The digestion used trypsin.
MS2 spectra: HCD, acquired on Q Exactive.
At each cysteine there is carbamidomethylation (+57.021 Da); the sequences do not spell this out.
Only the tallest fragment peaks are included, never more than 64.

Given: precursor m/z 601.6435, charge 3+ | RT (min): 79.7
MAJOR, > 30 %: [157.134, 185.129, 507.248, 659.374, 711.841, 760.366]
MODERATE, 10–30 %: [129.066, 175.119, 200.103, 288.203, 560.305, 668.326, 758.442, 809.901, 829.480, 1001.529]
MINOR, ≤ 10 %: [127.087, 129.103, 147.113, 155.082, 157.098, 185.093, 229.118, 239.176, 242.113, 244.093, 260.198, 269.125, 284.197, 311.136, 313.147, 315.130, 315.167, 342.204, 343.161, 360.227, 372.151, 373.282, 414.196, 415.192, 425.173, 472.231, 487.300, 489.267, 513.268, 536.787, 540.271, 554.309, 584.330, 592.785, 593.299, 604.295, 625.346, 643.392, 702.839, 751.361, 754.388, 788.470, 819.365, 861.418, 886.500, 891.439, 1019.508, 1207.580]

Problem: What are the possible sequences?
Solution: AIVPSGASTGAHEAHELR
Match probability: 99%
Other possibilities: -

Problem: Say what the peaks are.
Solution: int. GA at 129.066 | int. PS-CO at 157.098 | a2 at 157.134 | y1 at 175.119 | int. PS at 185.093 | b2 at 185.129 | int. PSG at 242.113 | b3 at 284.197 | y2 at 288.203 | y15^3 at 507.248 | y16^3 at 540.271 | y4 at 554.309 | y11^2 at 604.295 | y5 at 625.346 | y13^2 at 668.326 | y14-H2O^2 at 702.839 | y14^2 at 711.841 | y15-H2O^2 at 751.361 | y6 at 754.388 | y15^2 at 760.366 | y16^2 at 809.901 | y7 at 891.439 | y9 at 1019.508 | y11 at 1207.580